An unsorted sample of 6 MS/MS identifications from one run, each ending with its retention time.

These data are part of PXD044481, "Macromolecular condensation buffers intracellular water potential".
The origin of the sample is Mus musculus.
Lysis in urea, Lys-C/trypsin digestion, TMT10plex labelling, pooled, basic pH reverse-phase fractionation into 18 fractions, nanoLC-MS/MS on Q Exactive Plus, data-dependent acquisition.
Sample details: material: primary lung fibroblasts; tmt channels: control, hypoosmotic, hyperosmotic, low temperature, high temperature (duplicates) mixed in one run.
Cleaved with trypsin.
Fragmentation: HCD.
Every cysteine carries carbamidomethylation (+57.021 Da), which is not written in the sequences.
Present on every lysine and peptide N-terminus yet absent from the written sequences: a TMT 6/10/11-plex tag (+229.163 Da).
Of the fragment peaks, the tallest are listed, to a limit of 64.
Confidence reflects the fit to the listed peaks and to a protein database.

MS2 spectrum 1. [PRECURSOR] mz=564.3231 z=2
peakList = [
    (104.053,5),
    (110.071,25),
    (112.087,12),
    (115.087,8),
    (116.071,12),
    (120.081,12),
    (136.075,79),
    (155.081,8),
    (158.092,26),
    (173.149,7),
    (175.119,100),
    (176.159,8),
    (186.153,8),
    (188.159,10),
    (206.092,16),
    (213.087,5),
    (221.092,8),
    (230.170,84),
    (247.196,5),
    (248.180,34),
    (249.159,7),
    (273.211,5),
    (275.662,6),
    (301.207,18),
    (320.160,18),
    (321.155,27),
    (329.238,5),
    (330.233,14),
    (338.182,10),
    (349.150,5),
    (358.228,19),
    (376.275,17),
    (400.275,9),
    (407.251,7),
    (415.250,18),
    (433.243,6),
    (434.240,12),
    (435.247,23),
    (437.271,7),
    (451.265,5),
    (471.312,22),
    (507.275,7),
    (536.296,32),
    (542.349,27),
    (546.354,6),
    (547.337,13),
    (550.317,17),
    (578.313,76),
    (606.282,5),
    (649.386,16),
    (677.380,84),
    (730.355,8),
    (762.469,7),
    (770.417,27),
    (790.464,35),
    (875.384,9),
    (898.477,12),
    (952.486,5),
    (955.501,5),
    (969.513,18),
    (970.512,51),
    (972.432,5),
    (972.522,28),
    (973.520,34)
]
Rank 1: QGYVIYR
ID confidence: 99%
Assignments: y1 (175.119), y2 (338.182), y3 (451.265), y6 (770.417), b1 (358.228), b2 (415.250), b3 (578.313), b4 (677.380), b5 (790.464), y1-NH3 (158.092), y2-NH3 (321.155), y3-NH3 (434.240), a1 (330.233), a3 (550.317), a4 (649.386), a5 (762.469), int. GY (221.092), int. GYV (320.160), int. GYVI (433.243), imm. R-NH3 (112.087), imm. Y (136.075), tag ion (230.170)
RT: 68.4 min

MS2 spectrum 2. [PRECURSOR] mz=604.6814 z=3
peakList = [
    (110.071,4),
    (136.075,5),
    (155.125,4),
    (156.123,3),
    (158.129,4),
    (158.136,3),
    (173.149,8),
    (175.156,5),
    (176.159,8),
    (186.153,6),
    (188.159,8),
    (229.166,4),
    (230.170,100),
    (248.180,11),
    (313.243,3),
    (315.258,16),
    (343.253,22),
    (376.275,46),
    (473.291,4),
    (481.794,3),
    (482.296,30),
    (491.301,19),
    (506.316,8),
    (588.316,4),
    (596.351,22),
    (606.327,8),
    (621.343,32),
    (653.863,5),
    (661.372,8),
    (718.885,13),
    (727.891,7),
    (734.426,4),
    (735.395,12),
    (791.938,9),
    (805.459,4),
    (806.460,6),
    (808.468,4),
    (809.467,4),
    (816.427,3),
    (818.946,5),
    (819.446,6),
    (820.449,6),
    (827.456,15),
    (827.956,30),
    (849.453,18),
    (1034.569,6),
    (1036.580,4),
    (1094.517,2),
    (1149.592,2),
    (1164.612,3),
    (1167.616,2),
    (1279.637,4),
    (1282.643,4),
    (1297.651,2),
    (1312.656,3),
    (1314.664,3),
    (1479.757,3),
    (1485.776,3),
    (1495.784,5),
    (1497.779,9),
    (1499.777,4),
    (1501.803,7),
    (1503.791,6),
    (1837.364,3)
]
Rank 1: LYDLDKDDK
ID confidence: 99%
Assignments: y1 (376.275), y2 (491.301), y3 (606.327), y4^2+ (482.296), y6^2+ (596.351), y7^2+ (653.863), y8^2+ (735.395), b1 (343.253), b2 (506.316), b3 (621.343), b4 (734.426), b5 (849.453), b7^2+ (661.372), b8^2+ (718.885), y2-H2O (473.291), y3-H2O (588.316), a1 (315.258), imm. Y (136.075), tag ion (230.170)
RT: 92.9 min

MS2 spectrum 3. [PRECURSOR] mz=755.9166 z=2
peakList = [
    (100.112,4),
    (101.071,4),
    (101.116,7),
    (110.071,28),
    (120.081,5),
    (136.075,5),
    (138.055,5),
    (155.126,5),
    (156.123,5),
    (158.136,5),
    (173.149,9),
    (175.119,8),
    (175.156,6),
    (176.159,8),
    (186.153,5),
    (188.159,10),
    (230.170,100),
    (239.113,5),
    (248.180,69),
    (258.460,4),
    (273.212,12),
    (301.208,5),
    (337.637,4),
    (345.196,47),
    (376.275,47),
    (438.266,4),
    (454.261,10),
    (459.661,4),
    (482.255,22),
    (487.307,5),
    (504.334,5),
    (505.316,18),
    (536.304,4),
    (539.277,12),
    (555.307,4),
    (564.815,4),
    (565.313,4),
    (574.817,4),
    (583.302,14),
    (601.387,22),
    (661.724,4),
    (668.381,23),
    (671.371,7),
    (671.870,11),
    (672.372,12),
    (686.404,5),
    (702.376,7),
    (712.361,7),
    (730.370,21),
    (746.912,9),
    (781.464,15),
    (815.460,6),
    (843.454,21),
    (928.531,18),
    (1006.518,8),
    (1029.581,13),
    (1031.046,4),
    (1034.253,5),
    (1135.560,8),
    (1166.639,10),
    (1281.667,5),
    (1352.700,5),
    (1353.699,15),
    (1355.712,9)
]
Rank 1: DHTFLYEK
ID confidence: 99%
Assignments: y1 (376.275), y2 (505.316), y3 (668.381), y4 (781.464), y5 (928.531), y6 (1029.581), y7 (1166.639), b1 (345.196), b2 (482.255), b3 (583.302), b4 (730.370), b5 (843.454), b6 (1006.518), b7 (1135.560), y2-H2O (487.307), y7-H2O^2+ (574.817), b4-H2O (712.361), a2 (454.261), a3 (555.307), a4 (702.376), a5 (815.460), precursor-H2O^2+ (746.912), int. HT (239.113), imm. H (110.071), imm. F (120.081), imm. Y (136.075), tag ion (230.170)
RT: 80.3 min

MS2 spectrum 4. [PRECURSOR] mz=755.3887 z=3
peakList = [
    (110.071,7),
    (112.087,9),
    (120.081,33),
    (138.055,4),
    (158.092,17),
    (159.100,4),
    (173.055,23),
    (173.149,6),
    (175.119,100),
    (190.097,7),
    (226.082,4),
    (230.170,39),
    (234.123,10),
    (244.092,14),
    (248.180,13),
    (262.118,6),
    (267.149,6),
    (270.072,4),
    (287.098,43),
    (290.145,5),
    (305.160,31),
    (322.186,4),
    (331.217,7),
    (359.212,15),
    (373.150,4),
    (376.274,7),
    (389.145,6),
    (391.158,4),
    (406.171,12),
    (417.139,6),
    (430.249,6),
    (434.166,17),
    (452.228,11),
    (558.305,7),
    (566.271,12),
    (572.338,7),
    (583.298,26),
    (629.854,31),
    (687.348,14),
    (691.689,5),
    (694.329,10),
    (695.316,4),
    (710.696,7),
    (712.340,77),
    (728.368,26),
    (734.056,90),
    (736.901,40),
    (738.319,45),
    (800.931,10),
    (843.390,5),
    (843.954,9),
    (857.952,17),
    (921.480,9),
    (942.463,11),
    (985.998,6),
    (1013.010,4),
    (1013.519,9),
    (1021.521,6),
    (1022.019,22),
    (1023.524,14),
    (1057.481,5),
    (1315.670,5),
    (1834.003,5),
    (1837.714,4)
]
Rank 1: EAQEVKDVDQNLM(ox)DR
ID confidence: 99%
Assignments: y1 (175.119), y2 (290.145), b1 (359.212), b2 (430.249), b3 (558.305), b4 (687.348), b6^2+ (572.338), b7^2+ (629.854), b9^2+ (736.901), b10^2+ (800.931), b11^2+ (857.952), y1-NH3 (158.092), y6-CH4SO (728.368), y7-CH4SO (843.390), y8-CH4SO (942.463), y9-CH4SO (1057.481), a1 (331.217), precursor-CH4SO^3+ (734.056), imm. R-NH3 (112.087), tag ion (230.170)
RT: 75.4 min

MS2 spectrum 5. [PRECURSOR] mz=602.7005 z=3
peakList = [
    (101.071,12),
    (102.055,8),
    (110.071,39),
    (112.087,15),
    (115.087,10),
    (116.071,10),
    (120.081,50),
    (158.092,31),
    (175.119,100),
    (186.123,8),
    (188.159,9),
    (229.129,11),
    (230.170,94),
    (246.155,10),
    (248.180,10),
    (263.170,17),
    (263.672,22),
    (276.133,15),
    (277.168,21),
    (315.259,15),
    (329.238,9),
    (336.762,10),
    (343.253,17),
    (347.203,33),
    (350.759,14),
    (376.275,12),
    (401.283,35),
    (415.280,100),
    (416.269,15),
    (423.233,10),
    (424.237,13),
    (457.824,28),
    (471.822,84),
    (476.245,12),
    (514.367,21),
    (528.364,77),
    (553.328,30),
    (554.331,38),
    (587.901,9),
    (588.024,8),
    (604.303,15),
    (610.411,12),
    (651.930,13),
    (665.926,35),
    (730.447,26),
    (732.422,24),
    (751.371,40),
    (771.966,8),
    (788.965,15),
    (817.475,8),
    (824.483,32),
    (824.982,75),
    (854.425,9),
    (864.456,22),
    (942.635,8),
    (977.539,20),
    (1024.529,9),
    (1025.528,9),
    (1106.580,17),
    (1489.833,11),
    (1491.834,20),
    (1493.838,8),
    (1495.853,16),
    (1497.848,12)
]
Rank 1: LKELIFQETAR
ID confidence: 99%
Assignments: y1 (175.119), y2 (246.155), y3 (347.203), y4 (476.245), y5 (604.303), y6 (751.371), y7 (864.456), y8 (977.539), y9 (1106.580), y10^2+ (732.422), b1 (343.253), b2^2+ (350.759), b3^2+ (415.280), b4 (942.635), b4^2+ (471.822), b5^2+ (528.364), b7^2+ (665.926), b8^2+ (730.447), y1-NH3 (158.092), y2-NH3 (229.129), b9-H2O^2+ (771.966), a1 (315.259), int. FQ (276.133), imm. Q (101.071), imm. E (102.055), imm. R-NH3 (112.087), imm. F (120.081), tag ion (230.170)
RT: 134.4 min

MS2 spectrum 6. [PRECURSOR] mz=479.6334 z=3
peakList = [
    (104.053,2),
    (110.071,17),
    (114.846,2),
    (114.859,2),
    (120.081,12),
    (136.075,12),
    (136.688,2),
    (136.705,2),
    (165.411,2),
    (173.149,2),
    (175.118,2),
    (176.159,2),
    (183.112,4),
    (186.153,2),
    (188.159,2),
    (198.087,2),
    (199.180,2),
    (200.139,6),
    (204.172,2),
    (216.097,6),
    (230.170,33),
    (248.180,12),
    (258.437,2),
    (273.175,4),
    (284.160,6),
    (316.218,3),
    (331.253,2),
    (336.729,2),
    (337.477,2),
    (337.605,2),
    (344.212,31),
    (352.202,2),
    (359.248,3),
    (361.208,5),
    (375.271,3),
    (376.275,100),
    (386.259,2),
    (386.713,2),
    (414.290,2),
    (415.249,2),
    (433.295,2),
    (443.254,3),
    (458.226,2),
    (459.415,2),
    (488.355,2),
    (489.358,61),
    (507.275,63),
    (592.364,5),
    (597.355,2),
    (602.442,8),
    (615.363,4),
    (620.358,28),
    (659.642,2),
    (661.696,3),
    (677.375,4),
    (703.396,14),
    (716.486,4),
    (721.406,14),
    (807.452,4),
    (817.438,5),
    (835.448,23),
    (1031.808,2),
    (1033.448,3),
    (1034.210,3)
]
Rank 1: NYLTNLLK
ID confidence: 99%
Assignments: y1 (376.275), y2 (489.358), y3 (602.442), y4 (716.486), b1 (344.212), b2 (507.275), b3 (620.358), b4 (721.406), b5 (835.448), y1-NH3 (359.248), b4-H2O (703.396), b5-H2O (817.438), a1 (316.218), a3 (592.364), a5 (807.452), int. TN-H2O (198.087), int. TN (216.097), imm. Y (136.075), tag ion (230.170)
RT: 132.5 min